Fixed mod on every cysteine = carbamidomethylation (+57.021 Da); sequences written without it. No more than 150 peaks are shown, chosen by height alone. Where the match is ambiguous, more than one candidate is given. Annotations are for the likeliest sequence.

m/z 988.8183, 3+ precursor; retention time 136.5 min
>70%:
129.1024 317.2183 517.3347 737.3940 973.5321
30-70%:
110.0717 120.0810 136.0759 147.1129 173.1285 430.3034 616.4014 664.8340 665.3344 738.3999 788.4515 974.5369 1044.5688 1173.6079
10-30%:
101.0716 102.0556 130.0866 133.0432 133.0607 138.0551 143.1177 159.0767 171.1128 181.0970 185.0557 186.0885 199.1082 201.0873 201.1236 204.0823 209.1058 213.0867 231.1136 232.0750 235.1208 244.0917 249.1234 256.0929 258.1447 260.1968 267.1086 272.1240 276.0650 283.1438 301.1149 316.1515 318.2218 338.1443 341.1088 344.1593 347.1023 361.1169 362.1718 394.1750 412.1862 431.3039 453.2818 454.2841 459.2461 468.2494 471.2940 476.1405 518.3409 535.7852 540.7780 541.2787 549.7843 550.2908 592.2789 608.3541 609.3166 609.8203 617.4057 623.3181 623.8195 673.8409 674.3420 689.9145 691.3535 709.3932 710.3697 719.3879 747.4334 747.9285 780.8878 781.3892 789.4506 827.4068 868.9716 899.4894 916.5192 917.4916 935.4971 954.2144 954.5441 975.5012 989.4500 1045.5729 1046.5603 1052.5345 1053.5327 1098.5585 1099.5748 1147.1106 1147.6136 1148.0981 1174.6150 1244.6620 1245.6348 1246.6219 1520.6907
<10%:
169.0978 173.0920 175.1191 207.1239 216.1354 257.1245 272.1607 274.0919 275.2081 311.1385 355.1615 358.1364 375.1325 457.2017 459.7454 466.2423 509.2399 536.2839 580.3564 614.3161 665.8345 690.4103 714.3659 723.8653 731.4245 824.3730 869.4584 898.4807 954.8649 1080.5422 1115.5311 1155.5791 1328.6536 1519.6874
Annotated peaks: y1 147.1129, y2 260.1968, y3 317.2183, y4 430.3034, y5 517.3347, y6 616.4014, y7 731.4245, y8 788.4515, y9 916.5192, y10 973.5321, y11 1044.5688, y12 1173.6079, b2 159.0767, b3 272.1607, b5 471.2940, b6 608.3541, b7 737.3940, b9 935.4971, b9 2+ 468.2494, b10 1098.5585, b10 2+ 549.7843, b11 1245.6348, b11 2+ 623.3181, b12 2+ 673.8409, b14 2+ 780.8878, y1-H2O 129.1024, y1-NH3 130.0866, y9-NH3 899.4894, b5-H2O 453.2818, b7-H2O 719.3879, b9-H2O 917.4916, b9-H2O 2+ 459.2461, b10-H2O 1080.5422, b10-H2O 2+ 540.7780, b11-H2O 2+ 614.3161, b12-H2O 1328.6536, b12-H2O 2+ 664.8340, b13-H2O 2+ 714.3659, a6 580.3564, internal-GL-CO 143.1177, internal-GL 171.1128, internal-AE-CO 173.0920, internal-TV-CO 173.1285, internal-PT-H2O 181.0970, internal-GQ 186.0885, internal-PT 199.1082, internal-AE 201.0873, internal-TV 201.1236, internal-CA-CO 204.0823, internal-FT-H2O 231.1136, internal-CA 232.0750, internal-FT 249.1234, internal-AGQ 257.1245, internal-SIG 258.1447, internal-HE 267.1086, internal-AEA 272.1240, internal-DC 276.0650, internal-YF-CO 283.1438, internal-QGD 301.1149, internal-YF 311.1385, internal-TVD 316.1515, internal-AHE 338.1443, internal-PTY-H2O 344.1593, internal-DCA 347.1023, internal-GQGD 358.1364, internal-CAE 361.1169, internal-PTY 362.1718, internal-VDC 375.1325, internal-TYF-H2O 394.1750, internal-TYF 412.1862, internal-KAHE 466.2423, internal-PTYF 509.2399, immonium Q 101.0716, immonium E 102.0556, immonium H 110.0717, immonium F 120.0810, immonium C(cam) 133.0432, immonium Y 136.0759, y3 13C 318.2218, y4 13C 431.3039, b9-H2O 2+ 13C 459.7454, y5 13C 518.3409, b10-H2O 2+ 13C 541.2787, b10 2+ 13C 550.2908, y6 13C 617.4057, b11 2+ 13C 623.8195, b12-H2O 2+ 13C 665.3344, b12-H2O 2+ 13C2 665.8345, b12 2+ 13C 674.3420, b7 13C 738.3999, b14 2+ 13C 781.3892, y8 13C 789.4506, y10 13C 974.5369, y11 13C 1045.5729, y12 13C 1174.6150
Matches:
  TGLKAHEPTYFTVDCAEAGQGDVSIGIK - almost certain, 99%
Mods: only the fixed ones
Calculated monoisotopic mass: 2963.4335 Da
Precursor error: -0.1 ppm
From protein: Filamin-A (FLNA, P21333)

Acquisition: Source species: Homo sapiens. Recorded for this sample: material: peripheral blood mononuclear cells; treatment: untreated control; extract: cytoplasmic proteins; method: LC-MS/MS, Q Exactive. Enzyme: trypsin. Ion dissociation was performed by HCD.